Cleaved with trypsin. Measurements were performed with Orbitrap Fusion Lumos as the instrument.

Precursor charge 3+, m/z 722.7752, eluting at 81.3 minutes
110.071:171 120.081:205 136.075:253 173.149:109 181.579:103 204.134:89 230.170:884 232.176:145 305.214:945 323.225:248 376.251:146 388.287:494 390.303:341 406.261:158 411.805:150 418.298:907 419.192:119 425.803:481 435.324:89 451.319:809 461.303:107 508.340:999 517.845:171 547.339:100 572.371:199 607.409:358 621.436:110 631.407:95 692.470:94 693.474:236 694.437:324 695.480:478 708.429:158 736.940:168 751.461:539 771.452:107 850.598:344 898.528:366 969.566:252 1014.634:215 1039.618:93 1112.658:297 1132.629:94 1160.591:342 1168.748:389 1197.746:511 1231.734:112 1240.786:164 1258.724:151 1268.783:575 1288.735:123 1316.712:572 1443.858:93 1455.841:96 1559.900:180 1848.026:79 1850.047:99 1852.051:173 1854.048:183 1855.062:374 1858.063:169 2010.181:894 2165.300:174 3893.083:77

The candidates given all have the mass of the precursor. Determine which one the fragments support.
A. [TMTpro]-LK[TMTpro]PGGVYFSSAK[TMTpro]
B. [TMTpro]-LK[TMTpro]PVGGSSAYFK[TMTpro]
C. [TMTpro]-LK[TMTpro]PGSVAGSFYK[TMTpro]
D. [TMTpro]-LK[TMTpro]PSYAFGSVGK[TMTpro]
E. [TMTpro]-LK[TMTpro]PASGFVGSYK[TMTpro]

The answer is D, [TMTpro]-LK[TMTpro]PSYAFGSVGK[TMTpro].

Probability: 0.99
Fragment matches:
  120.08 Imm-F
  136.08 Imm-Y
  305.21 whole tag
  390.30 a1
  418.30 b1
  419.19 internal PSYA
  425.80 b2^2+
  451.32 y1
  508.34 y2
  517.85 b4^2+
  607.41 y3
  694.44 y4
  708.43 b7^2+
  736.94 b8^2+
  751.46 y5
  771.45 b9-18^2+
  850.60 b2
  898.53 y6
  969.57 y7
  1132.63 y8
  1197.75 b5
  1240.79 a6
  1268.78 b6
  1316.71 y10
  1455.84 b8-17
  1559.90 b9